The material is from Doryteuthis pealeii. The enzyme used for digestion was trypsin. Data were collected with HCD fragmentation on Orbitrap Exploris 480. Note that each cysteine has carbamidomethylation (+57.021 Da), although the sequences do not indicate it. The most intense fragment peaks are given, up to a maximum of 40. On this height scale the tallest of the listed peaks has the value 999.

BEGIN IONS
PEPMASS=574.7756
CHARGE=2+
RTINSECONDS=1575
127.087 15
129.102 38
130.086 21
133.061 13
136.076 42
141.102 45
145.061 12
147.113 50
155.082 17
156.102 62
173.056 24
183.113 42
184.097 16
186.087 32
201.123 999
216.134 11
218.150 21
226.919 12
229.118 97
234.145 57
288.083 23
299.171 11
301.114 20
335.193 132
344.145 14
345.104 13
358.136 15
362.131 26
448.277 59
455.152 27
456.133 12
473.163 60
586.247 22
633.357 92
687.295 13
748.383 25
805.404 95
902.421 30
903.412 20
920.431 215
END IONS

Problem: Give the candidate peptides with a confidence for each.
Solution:
* DIDGDGQITSK: 99%

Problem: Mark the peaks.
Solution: 129.10 is y1-H2O; 130.09 is y1-NH3; 145.06 is internal DG-CO; 147.11 is y1; 173.06 is internal DG; 186.09 is internal GQ; 201.12 is a2; 216.13 is y2-H2O; 229.12 is b2; 234.15 is y2; 288.08 is internal DGD; 299.17 is internal GQI; 301.11 is internal DGQ; 335.19 is y3; 344.15 is b3; 345.10 is internal DGDG; 358.14 is internal GDGQ; 448.28 is y4; 633.36 is y6; 748.38 is y7; 805.40 is y8; 902.42 is y9-H2O; 903.41 is y9-NH3; 920.43 is y9

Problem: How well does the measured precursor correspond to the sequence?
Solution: Calc. m/z 574.7751, error +0.8 ppm.

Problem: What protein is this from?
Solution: Squidulin (P14533), residues 20 to 30; number of other genes with the same peptide: 1.

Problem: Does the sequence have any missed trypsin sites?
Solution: Zero missed sites.

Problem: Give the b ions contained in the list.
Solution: b2 and b3.